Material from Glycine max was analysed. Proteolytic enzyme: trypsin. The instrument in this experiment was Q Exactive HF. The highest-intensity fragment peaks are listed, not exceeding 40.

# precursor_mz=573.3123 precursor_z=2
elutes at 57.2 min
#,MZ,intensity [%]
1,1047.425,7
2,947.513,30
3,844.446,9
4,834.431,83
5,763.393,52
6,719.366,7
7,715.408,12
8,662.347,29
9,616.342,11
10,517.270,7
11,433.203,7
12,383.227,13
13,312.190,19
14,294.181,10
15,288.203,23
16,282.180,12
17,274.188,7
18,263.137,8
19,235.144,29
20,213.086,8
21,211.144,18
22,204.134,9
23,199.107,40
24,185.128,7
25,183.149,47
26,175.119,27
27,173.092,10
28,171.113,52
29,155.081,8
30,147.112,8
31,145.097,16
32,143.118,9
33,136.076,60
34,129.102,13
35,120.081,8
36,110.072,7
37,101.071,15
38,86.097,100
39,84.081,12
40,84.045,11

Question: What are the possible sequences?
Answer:
#1 TPIATGTSEIR: confident

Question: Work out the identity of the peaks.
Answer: 84.045 -> immonium E-H2O, 86.097 -> immonium L/I, 145.097 -> internal-AT-CO, 155.081 -> internal-AT-H2O, 171.113 -> a2, 173.092 -> internal-AT, 175.119 -> y1, 183.149 -> internal-PI-CO, 185.128 -> internal-IA, 199.107 -> b2, 211.144 -> internal-PI, 282.180 -> internal-PIA, 288.203 -> y2, 294.181 -> b3-H2O, 312.190 -> b3, 383.227 -> b4, 662.347 -> y6, 763.393 -> y7, 834.431 -> y8, 947.513 -> y9

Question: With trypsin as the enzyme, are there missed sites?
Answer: No.

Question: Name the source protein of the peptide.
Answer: Glycosyltransferase (LOC100804361, I1NFW9), residues 250 to 260.

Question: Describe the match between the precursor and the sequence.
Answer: A theoretical m/z of 573.3117 puts the error at +1.1 ppm.